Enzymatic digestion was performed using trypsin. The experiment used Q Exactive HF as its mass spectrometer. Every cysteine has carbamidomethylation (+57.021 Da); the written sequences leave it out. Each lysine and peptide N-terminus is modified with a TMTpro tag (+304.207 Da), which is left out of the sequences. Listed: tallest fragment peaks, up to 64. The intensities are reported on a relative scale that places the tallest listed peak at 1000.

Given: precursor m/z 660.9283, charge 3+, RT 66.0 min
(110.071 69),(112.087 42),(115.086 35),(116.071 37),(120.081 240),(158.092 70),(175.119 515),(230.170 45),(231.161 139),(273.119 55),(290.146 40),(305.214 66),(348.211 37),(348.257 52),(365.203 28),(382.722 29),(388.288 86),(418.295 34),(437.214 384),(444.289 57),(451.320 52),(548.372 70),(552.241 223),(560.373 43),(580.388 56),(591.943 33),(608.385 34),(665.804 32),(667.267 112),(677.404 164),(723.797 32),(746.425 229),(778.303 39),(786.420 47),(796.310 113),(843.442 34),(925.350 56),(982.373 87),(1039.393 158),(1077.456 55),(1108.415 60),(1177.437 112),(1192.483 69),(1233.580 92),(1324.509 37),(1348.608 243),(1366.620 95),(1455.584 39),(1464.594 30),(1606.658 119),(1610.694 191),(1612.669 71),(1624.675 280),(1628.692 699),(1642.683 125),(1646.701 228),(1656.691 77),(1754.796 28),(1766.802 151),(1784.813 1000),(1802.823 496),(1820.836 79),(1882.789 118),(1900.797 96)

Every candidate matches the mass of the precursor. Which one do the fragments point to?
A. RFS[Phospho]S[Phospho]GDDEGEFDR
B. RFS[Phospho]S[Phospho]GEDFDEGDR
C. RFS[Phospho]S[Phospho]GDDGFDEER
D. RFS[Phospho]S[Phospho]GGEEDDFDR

Answer: D
Count the b and y ions that match: 7 for A, 6 for B, 5 for C and 11 for D.

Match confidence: 0.99
What each peak is:
* 175.119 = y1
* 437.214 = y3
* 120.081 = imm F
* 552.241 = y4
* 677.404 = b3-98
* 1039.393 = y9
* 231.161 = b1(2+)
* 796.310 = y6
* 667.267 = y5
* 982.373 = y8
* 158.092 = y1-17
* 305.214 = tag ion
* 1108.415 = y10-98
* 580.388 = a2
* 925.350 = y7
* 273.119 = y2-17
* 112.087 = imm R-17
* 290.146 = y2
* 778.303 = y6-18
* 608.385 = b2
* 723.797 = b10-98(2+)